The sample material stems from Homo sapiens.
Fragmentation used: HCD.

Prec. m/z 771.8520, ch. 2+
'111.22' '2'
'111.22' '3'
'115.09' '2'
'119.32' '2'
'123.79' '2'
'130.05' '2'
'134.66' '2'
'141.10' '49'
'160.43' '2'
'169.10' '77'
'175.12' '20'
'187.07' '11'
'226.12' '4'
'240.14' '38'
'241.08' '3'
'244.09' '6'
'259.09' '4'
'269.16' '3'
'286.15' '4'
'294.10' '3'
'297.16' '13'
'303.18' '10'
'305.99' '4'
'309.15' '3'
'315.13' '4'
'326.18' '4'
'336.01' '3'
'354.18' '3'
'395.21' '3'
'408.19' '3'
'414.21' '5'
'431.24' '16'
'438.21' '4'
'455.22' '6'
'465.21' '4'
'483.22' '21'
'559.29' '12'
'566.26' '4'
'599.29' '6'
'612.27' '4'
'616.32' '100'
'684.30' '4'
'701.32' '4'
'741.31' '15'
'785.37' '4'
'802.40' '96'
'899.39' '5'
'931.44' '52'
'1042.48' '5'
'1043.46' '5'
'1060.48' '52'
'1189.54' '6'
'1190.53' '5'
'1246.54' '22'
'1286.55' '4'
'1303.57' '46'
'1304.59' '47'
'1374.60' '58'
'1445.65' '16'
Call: PAAGGEEEWGQQQR (99%)
Mods: none; Precursor error: +2.3 ppm; Share of listed intensity explained: 87%; Bond coverage: 13 of 13; Protein's organism: Homo sapiens; Stretches of unproven order: none
Fragment assignments: 616.32 [y5], 802.40 [y6], 169.10 [b2], 1374.60 [y12], 931.44 [y7], 1060.48 [y8], 141.10 [a2], 1303.57 [y11], 240.14 [b3], 1246.54 [y10], 483.22 [b6], 175.12 [y1], 431.24 [y3], 1445.65 [y13], 741.31 [b8], 297.16 [b4], 559.29 [y4], 187.07 [int(GE)], 303.18 [y2], 599.29 [y5-NH3], 455.22 [a6], 1189.54 [y9], 244.09 [int(GGE)], 1042.48 [y8-H2O], 1043.46 [y8-NH3], 414.21 [y3-NH3], 785.37 [y6-NH3], 1286.55 [y11-NH3], 326.18 [a5], 465.21 [b6-H2O], 286.15 [y2-NH3], 259.09 [int(EE)], 315.13 [int(AGGE)], 354.18 [b5], 269.16 [a4], 241.08 [int(EE-H2O)]